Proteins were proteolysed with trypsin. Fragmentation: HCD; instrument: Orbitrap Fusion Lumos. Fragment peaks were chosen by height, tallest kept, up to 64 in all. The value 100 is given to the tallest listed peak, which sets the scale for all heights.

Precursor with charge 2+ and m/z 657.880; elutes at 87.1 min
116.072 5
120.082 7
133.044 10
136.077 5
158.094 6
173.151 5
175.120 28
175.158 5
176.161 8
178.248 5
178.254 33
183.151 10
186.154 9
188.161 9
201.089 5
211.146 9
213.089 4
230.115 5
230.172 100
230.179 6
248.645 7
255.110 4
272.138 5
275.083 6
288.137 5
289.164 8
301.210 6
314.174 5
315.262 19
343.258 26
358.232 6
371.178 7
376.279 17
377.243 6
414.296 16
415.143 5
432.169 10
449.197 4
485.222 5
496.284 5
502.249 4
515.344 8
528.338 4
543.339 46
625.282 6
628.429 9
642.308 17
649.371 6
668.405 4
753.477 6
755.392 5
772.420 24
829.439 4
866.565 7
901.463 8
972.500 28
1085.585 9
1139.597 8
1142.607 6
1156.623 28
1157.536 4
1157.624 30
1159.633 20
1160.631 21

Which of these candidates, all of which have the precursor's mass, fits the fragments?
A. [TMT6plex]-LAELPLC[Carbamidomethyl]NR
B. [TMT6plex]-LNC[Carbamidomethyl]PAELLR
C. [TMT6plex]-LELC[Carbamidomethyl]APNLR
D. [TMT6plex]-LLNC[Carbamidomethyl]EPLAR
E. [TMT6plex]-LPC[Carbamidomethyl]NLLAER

Answer: A

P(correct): 99%
Fragment matches: 133.044 immonium C(cam) | 158.094 y1-NH3 | 175.120 y1 | 230.172 tag ion | 272.138 y2-NH3 | 289.164 y2 | 314.174 internal-AEL | 315.262 a1 | 343.258 b1 | 371.178 internal-PLC[Carbamidomethyl] | 414.296 b2 | 432.169 y3-NH3 | 449.197 y3 | 485.222 internal-PLC[Carbamidomethyl]N | 515.344 a3 | 543.339 b3 | 642.308 y5-NH3 | 649.371 precursor-NH3++ | 753.477 b5 | 755.392 y6-NH3 | 772.420 y6 | 866.565 b6 | 901.463 y7 | 972.500 y8